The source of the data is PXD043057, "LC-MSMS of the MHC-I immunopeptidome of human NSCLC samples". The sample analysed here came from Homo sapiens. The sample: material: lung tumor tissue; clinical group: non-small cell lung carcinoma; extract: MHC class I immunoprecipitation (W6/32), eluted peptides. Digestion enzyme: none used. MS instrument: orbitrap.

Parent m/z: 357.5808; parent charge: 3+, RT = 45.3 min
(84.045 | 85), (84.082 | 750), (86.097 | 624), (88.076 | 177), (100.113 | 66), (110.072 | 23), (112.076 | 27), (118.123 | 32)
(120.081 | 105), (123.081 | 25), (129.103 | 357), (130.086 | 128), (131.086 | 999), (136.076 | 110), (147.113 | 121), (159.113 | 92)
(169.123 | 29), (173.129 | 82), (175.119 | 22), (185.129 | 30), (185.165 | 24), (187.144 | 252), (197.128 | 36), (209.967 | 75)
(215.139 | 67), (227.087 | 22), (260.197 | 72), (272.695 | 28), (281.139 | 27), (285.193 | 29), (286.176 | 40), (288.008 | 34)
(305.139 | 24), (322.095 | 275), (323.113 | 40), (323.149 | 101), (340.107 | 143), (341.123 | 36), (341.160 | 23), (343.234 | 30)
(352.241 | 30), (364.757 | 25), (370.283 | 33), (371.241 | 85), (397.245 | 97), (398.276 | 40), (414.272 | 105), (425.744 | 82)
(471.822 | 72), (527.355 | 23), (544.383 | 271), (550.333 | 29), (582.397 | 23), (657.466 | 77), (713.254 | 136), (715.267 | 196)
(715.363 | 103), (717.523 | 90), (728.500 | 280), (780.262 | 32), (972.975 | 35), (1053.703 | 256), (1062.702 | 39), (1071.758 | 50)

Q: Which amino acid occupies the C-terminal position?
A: Lysine, written K.

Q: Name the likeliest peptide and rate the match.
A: KTIAIGKVLK (99%)

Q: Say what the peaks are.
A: 84.082 imm. K-NH3, 86.097 imm. L/I, 129.103 y(1)-H2O, 728.500 y(7), 544.383 y(5), 130.086 y(1)-NH3, 147.113 y(1), 414.272 b(4), 397.245 b(4)-NH3, 657.466 y(6), 260.197 y(2), 471.822 y(9) 2+, 398.276 internal IGKV, 286.176 internal TIA, 343.234 b(3), 285.193 internal GKV, 272.695 y(5) 2+, 364.757 y(7) 2+, 527.355 b(5)

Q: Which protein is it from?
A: Eukaryotic peptide chain release factor GTP-binding subunit ERF3B (GSPT2, Q8IYD1), residues 613 to 622 (other genes whose proteins hold it: 1).

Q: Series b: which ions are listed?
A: b3, b4 and b5.